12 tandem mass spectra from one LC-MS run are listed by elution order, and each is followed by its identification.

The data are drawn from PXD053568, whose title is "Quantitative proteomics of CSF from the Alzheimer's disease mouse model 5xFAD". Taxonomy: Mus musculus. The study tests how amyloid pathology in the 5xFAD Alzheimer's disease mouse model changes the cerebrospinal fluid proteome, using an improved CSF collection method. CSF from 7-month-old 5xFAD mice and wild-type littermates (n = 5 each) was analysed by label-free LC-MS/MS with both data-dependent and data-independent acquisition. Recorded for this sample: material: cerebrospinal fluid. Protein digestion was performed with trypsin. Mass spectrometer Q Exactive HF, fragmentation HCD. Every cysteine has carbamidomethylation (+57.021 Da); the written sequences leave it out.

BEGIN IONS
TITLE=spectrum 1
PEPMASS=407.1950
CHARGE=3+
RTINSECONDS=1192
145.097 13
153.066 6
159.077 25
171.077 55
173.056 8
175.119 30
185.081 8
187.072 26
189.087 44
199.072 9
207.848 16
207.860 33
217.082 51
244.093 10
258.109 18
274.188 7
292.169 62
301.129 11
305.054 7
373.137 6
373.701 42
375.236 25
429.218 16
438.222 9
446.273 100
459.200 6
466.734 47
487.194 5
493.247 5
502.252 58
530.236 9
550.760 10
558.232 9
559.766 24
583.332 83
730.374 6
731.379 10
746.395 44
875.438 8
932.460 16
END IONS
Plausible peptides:
  TDAGEYHATVR	near certain, 99%
Annotation: y1 at 175.119; y2 at 274.188; y3 at 375.236; y4 at 446.273; y5 at 583.332; y5 2+ at 292.169; y6 at 746.395; y6 2+ at 373.701; y7 at 875.438; y7 2+ at 438.222; y8 at 932.460; y8 2+ at 466.734; y9 2+ at 502.252; y10 2+ at 559.766; b2 at 217.082; y7-H2O 2+ at 429.218; y9-H2O 2+ at 493.247; y10-H2O 2+ at 550.760; b2-H2O at 199.072; a2 at 189.087; internal DA-CO at 159.077; internal DA at 187.072; internal DAG at 244.093; internal AGE at 258.109; internal YH at 301.129; internal DAGE at 373.137; internal GEYH at 487.194

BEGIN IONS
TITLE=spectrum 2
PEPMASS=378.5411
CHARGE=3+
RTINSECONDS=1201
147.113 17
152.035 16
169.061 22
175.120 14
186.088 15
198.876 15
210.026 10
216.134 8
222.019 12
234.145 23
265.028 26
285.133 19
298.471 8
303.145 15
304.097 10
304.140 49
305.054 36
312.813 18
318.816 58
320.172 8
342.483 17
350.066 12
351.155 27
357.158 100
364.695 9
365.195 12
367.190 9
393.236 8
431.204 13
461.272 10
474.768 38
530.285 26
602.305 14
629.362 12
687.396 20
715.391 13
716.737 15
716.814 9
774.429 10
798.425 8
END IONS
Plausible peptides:
  GQYRPAGGLSK	near certain, 99%
Annotation: y1 at 147.113; y2 at 234.145; y5 at 461.272; y7 at 629.362; y8 2+ at 393.236; y9 2+ at 474.768; b2 at 186.088; b5 at 602.305; y2-H2O at 216.134; y10-NH3 2+ at 530.285; b2-NH3 at 169.061

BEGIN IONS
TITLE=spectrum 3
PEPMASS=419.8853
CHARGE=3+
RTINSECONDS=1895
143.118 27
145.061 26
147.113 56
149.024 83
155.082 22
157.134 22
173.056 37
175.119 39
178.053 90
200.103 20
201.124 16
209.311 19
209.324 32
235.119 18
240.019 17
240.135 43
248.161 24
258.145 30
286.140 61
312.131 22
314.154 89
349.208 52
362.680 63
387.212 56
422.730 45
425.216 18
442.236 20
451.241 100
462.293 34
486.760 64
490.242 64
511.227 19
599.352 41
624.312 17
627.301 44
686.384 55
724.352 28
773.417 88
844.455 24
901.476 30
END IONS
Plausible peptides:
  DGLAGASSHITTK	near certain, 99%
Annotation: y1 at 147.113; y2 at 248.161; y3 at 349.208; y4 at 462.293; y5 at 599.352; y6 at 686.384; y7 at 773.417; y7 2+ at 387.212; y8 at 844.455; y8 2+ at 422.730; y9 at 901.476; y9 2+ at 451.241; y10 2+ at 486.760; b2 at 173.056; b3 at 286.140; y9-H2O 2+ at 442.236; a2 at 145.061; a3 at 258.145; internal AGA at 200.103; internal SSH at 312.131; internal SSHI at 425.216

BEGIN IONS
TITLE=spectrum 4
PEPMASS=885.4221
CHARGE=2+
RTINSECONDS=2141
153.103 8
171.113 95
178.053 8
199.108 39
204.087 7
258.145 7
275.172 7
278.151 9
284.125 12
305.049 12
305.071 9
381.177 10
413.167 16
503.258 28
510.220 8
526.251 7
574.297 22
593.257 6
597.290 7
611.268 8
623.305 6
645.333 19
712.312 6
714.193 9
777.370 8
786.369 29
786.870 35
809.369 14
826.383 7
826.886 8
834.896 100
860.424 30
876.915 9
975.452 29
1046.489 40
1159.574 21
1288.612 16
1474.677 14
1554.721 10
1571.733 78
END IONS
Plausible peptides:
  TPPGEELADSQAAGGNQK	near certain, 99%
Annotation: y2 at 275.172; y5 at 503.258; y6 at 574.297; y7 at 645.333; y9 at 860.424; y10 at 975.452; y11 at 1046.489; y12 at 1159.574; y13 at 1288.612; y15 at 1474.677; y16 at 1571.733; y16 2+ at 786.369; y17 2+ at 834.896; b2 at 199.108; b6 at 611.268; y2-NH3 at 258.145; y17-NH3 2+ at 826.383; b3-H2O at 278.151; b6-H2O at 593.257; a2 at 171.113; p-NH3 2+ at 876.915; internal PGE at 284.125; internal PPGE at 381.177; internal PGEE at 413.167; internal PPGEE at 510.220; internal PGEEL at 526.251; internal PGEELA at 597.290; internal PPGEEL at 623.305; y16 2+ iso1 at 786.870; y17-NH3 2+ iso1 at 826.886

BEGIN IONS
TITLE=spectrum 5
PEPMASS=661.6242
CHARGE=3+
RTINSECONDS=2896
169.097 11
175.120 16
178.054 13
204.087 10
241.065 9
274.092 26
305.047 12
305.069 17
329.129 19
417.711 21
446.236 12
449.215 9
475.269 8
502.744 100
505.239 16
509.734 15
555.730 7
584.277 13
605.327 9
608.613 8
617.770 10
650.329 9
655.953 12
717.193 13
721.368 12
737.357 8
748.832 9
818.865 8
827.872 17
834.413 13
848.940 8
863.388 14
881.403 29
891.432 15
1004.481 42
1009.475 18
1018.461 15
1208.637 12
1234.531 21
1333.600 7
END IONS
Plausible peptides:
  CPAGTYVSEHCTNMSLR	near certain, 99%
Annotation: y1 at 175.120; y6 at 721.368; y7 at 881.403; y8 at 1018.461; y8 2+ at 509.734; y10 at 1234.531; y10 2+ at 617.770; y11 at 1333.600; y12 2+ at 748.832; y14 2+ at 827.872; y15 2+ at 863.388; b3 at 329.129; y14-H2O 2+ at 818.865; p-NH3 3+ at 655.953

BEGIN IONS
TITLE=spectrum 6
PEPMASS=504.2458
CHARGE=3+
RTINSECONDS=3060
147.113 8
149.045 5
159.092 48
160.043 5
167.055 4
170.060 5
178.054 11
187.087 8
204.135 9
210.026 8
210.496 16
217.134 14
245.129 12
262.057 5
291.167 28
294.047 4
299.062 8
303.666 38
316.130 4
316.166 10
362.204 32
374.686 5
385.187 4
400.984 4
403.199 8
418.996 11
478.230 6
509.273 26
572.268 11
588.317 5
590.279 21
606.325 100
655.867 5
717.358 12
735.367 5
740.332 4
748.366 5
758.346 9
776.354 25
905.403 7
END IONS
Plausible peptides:
  KTSEGSWEPFASGK	near certain, 99%
Annotation: y1 at 147.113; y2 at 204.135; y3 at 291.167; y4 at 362.204; y5 at 509.273; y6 at 606.325; y6 2+ at 303.666; y7 at 735.367; b3 2+ at 159.092; b6 at 590.279; b7 at 776.354; b8 at 905.403; y6-H2O at 588.317; y7-H2O at 717.358; b6-H2O at 572.268; b7-H2O at 758.346; a7 at 748.366; internal PF-CO at 217.134; internal PF at 245.129; internal WE at 316.130; internal PFA at 316.166; internal PFAS at 403.199

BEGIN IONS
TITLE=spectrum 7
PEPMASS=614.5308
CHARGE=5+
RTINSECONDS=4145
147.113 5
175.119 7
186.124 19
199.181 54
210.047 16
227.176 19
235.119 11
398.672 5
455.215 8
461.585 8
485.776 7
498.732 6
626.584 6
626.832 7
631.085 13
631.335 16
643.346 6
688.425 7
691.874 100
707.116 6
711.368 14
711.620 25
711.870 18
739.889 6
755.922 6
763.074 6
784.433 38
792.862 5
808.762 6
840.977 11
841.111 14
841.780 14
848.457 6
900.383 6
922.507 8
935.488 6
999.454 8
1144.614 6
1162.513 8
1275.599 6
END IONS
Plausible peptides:
  LLASYPHTQDVYIGKPSLDRPIQATER	very likely, 90%
Annotation: y1 at 175.119; y8 2+ at 485.776; y11 2+ at 643.346; y12 2+ at 691.874; y12 3+ at 461.585; y13 2+ at 755.922; y14 2+ at 784.433; y15 2+ at 840.977; y16 2+ at 922.507; y20 3+ at 763.074; y21 3+ at 808.762; y22 3+ at 841.111; b2 at 227.176; a2 at 199.181; internal GK at 186.124; internal PH at 235.119

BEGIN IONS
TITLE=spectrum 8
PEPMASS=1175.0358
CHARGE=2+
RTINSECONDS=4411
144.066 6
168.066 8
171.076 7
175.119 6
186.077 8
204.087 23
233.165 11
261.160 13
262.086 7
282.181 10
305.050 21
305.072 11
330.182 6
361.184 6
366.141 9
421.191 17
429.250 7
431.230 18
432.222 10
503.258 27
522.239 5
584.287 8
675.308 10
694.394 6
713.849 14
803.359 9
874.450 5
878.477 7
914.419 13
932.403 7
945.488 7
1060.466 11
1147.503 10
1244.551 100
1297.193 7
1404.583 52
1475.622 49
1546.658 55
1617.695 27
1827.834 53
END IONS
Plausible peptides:
  FLCTPLAAACPSGAEQGDAAGER	near certain, 99%
Annotation: y1 at 175.119; y3 at 361.184; y4 at 432.222; y5 at 503.258; y7 at 675.308; y8 at 803.359; y9 at 932.403; y11 at 1060.466; y12 at 1147.503; y13 at 1244.551; y14 at 1404.583; y15 at 1475.622; y16 at 1546.658; y17 at 1617.695; y19 at 1827.834; y19 2+ at 914.419; b2 at 261.160; b3 at 421.191; b4 at 522.239; b8 at 874.450; b9 at 945.488; a2 at 233.165; internal CT at 262.086; internal PLA at 282.181; internal PLAAAC at 584.287

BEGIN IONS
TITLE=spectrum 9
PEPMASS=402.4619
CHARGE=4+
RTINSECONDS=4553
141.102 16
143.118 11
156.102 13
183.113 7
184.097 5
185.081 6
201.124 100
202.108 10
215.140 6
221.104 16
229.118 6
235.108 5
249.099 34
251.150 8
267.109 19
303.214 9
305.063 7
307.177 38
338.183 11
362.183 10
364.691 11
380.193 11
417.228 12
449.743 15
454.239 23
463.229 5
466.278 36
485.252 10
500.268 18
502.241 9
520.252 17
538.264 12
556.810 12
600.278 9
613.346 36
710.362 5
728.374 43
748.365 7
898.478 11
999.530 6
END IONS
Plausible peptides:
  DIEHLTGLDFYRK	near certain, 99%
Annotation: y2 at 303.214; y3 at 466.278; y4 at 613.346; y4 2+ at 307.177; y5 at 728.374; y5 2+ at 364.691; y7 at 898.478; y7 2+ at 449.743; y8 at 999.530; y8 2+ at 500.268; y9 2+ at 556.810; y10 3+ at 417.228; b2 at 229.118; y5-H2O at 710.362; b7-H2O at 748.365; a2 at 201.124; internal LT at 215.140; internal EH-H2O at 249.099; internal HL at 251.150; internal EH at 267.109; internal IEH-H2O at 362.183; internal IEH at 380.193

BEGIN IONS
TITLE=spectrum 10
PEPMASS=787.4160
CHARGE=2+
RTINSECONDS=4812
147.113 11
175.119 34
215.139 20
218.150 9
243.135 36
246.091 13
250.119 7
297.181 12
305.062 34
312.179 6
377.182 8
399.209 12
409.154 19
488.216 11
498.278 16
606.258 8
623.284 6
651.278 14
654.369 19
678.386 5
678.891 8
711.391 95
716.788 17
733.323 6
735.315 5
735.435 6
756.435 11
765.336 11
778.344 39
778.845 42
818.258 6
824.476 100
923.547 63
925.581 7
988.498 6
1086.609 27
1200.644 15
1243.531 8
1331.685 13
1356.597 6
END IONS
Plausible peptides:
  LEMNYVLGGVVSHR	near certain, 99%
Annotation: y1 at 175.119; y2 at 312.179; y3 at 399.209; y4 at 498.278; y6 at 654.369; y7 at 711.391; y8 at 824.476; y9 at 923.547; y10 at 1086.609; y11 at 1200.644; y12 at 1331.685; b2 at 243.135; b4 at 488.216; b5 at 651.278; b6-NH3 at 733.323; a2 at 215.139; a5 at 623.284; internal MN at 246.091; internal NYV at 377.182; internal MNY at 409.154

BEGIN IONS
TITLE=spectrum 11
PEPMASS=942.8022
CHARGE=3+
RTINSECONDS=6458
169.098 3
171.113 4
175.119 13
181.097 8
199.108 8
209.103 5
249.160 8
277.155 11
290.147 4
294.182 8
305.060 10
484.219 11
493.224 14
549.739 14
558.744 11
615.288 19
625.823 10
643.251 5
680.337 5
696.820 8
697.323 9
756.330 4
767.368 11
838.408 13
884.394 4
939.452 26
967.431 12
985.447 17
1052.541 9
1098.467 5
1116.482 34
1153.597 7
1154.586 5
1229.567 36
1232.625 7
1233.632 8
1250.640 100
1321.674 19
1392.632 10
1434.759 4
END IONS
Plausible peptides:
  LPQGCAEQTMIYLAPTLTASNYLDR	very likely, 95%
Annotation: y1 at 175.119; y2 at 290.147; y5 at 680.337; y6 at 767.368; y7 at 838.408; y8 at 939.452; y9 at 1052.541; y10 at 1153.597; y11 at 1250.640; y11 2+ at 625.823; y12 at 1321.674; y13 at 1434.759; b7 at 756.330; b8 at 884.394; b9 at 985.447; b10 at 1116.482; b11 at 1229.567; b12 at 1392.632; y11-H2O at 1232.625; b9-H2O at 967.431; b10-H2O at 1098.467; internal AP at 169.098; internal PT-CO at 171.113; internal PT-H2O at 181.097; internal PT at 199.108; internal IY-CO at 249.160; internal IY at 277.155; internal PQGCAE at 643.251; y11-H2O iso1 at 1233.632

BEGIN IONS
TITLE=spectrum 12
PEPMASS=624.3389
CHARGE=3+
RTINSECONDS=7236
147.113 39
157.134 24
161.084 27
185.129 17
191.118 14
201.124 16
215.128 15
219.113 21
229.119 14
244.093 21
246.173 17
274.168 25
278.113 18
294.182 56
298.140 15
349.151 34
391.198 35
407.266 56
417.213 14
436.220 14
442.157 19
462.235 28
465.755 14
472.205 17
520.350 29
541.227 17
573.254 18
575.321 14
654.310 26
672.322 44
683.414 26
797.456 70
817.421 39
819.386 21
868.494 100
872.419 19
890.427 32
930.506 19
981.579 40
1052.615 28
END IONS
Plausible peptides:
  LDQDTVFALANYILFK	near certain, 99%
Annotation: y1 at 147.113; y2 at 294.182; y3 at 407.266; y4 at 520.350; y5 at 683.414; y6 at 797.456; y7 at 868.494; y8 at 981.579; y9 at 1052.615; b2 at 229.119; b4 at 472.205; b5 at 573.254; b6 at 672.322; b7 at 819.386; b8 at 890.427; b6-H2O at 654.310; b8-H2O at 872.419; a2 at 201.124; internal AL-CO at 157.134; internal AL at 185.129; internal FA-CO at 191.118; internal FA at 219.113; internal DQ at 244.093; internal NY at 278.113; internal ANY at 349.151; internal NYI at 391.198; internal LANY at 462.235